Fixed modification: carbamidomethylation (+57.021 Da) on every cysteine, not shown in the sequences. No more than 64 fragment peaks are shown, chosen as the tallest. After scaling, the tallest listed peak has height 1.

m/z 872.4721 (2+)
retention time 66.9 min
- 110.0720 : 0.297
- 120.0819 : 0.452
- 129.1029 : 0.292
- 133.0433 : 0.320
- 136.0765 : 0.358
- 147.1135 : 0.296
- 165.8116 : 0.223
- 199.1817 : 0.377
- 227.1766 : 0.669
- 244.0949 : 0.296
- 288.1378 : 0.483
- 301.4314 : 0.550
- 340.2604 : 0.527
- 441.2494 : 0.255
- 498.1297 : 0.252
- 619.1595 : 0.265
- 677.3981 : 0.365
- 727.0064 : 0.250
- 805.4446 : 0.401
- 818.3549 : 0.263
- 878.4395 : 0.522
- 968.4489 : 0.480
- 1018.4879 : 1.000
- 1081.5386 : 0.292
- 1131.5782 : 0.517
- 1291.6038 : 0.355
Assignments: [(147.1135, "y1"), (1018.4879, "y8"), (1131.5782, "y9"), (1291.6038, "y10"), (227.1766, "b2"), (340.2604, "b3"), (129.1029, "y1-H2O"), (199.1817, "a2"), (133.0433, "immonium C(cam)")]
Proposed peptide: LIILCLPEDKCEIK
Posterior probability: 90%
Calculated mass: 1742.9311 Da; Bond coverage: 6 of 13; Measured neutral mass: 1742.930 Da

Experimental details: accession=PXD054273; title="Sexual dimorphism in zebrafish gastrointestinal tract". The specimen is from Danio rerio. The sample: material: gastrointestinal tract. Cleaved with trypsin. Fragmentation was carried out by HCD, with Q Exactive HF as the instrument.